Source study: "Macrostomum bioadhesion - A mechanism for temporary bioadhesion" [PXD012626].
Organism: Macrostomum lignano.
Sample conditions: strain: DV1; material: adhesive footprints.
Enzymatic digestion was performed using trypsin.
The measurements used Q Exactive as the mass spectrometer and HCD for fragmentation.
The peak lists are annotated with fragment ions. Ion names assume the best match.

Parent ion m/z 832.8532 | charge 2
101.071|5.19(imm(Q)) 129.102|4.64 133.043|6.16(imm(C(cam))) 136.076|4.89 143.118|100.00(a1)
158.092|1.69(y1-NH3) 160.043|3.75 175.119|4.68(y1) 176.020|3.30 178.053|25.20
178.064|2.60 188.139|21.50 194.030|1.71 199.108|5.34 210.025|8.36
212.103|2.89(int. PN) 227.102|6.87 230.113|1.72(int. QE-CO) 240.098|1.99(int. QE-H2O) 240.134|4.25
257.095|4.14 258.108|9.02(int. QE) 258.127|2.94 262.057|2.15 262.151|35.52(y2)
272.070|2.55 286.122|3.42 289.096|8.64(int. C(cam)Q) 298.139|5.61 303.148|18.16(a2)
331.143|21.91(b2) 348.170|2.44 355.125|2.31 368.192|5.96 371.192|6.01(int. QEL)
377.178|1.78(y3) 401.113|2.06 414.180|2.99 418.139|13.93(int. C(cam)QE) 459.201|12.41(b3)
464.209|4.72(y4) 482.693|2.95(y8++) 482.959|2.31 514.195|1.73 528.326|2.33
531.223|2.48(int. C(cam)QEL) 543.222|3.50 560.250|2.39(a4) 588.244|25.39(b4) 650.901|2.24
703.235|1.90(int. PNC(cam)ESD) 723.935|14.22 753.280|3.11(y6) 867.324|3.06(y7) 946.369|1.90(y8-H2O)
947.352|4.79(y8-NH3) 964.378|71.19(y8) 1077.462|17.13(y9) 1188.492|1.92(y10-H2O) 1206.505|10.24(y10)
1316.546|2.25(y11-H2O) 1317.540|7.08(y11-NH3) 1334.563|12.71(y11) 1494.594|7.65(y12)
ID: (cam)-IC(cam)QELPNC(cam)ESDSR
Conf.: 85%
Runners-up: something unlisted, 15%
Mods: carbamidomethylation on the N-terminus, carbamidomethylation on C2 and carbamidomethylation on C8
Elemental formula: C64H105N21O27S2
Calculated mass: 1663.6930 Da
Precursor error: -0.7 ppm
Explained intensity: 74%
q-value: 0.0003
Measured neutral mass: 1663.692 Da